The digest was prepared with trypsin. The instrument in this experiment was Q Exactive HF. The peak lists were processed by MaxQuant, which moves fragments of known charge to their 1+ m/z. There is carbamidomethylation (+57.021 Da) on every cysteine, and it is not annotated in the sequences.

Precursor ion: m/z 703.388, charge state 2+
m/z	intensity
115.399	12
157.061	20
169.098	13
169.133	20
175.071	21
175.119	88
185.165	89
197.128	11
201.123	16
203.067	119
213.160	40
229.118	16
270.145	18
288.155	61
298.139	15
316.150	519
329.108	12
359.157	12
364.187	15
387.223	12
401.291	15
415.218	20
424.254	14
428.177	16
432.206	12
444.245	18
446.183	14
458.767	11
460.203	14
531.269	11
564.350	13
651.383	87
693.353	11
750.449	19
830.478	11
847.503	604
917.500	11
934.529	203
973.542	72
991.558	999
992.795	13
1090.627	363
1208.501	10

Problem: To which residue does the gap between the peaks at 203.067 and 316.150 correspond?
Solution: The difference is 113.083, which corresponds to leucine or isoleucine (L/I), residue mass 113.084.

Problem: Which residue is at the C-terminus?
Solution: Arginine (R)

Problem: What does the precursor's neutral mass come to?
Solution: In daltons, 1404.761, from (m/z − 1.00728) × 2.

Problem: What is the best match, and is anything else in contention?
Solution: SDIVGSPVSYLLR [0.99]

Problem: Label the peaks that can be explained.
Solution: 175.119 (y1) | 401.291 (y3) | 564.350 (y4) | 651.383 (y5) | 750.449 (y6) | 847.503 (y7) | 424.254 (y7++) | 934.529 (y8) | 991.558 (y9) | 1090.627 (y10) | 203.067 (b2) | 316.150 (b3) | 415.218 (b4) | 830.478 (y7-NH3) | 917.500 (y8-NH3) | 458.767 (y8-H2O++) | 973.542 (y9-H2O) | 298.139 (b3-H2O) | 175.071 (a2) | 288.155 (a3) | 387.223 (a4) | 169.133 (int(PV-CO)) | 185.165 (int(IV-CO)) | 197.128 (int(PV)) | 201.123 (int(DI-CO)) | 213.160 (int(IV)) | 229.118 (int(DI)) | 364.187 (int(SYL))

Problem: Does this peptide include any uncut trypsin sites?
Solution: Zero.

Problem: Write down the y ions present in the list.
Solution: y1, y3, y4, y5, y6, y7, y8, y9 and y10.

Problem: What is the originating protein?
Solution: C-1-tetrahydrofolate synthase, cytoplasmic (VDGE_01520, A0A444RVC0), residues 257 to 269 (not unique: other genes encoding it, 1).

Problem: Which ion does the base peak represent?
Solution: The signal at m/z 991.558 corresponds to y9, namely the last 9 residues (GSPVSYLLR), charge 1+.